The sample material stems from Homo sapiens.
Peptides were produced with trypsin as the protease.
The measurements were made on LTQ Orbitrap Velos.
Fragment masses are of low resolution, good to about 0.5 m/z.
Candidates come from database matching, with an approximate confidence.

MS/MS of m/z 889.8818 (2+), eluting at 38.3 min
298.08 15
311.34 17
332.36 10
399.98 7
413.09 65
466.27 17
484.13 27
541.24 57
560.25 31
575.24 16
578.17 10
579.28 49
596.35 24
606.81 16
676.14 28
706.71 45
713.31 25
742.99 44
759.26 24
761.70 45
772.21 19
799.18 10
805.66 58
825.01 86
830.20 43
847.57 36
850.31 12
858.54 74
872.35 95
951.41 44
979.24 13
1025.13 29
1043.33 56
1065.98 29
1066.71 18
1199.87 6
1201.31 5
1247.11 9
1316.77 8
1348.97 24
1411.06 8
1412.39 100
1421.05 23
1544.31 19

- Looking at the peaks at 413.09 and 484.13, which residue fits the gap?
  The gap is 71.04, which matches alanine (A), residue mass 71.04.

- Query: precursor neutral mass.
  In daltons, 1777.749, from (m/z − 1.00728) × 2.

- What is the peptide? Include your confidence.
  EALVANDSENSADLDDT
Estimated confidence: 0.99

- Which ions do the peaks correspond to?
  413.09 = b4, 466.27 = b5-H2O, 484.13 = b5, 578.17 = y5, 713.31 = b7, 850.31 = y8, 979.24 = y9, 1043.33 = b10, 1201.31 = b12

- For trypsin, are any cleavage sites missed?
  It has none.

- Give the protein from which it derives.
  Serine/threonine-protein phosphatase 2A regulatory subunit B'' subunit gamma (PPP2R3C, Q969Q6), residues 437 to 453.

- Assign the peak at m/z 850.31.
  Identity of m/z 850.31: y8 - the last 8 residues (NSADLDDT), charge 1+.

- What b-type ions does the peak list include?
  b4, b5, b7, b10 and b12.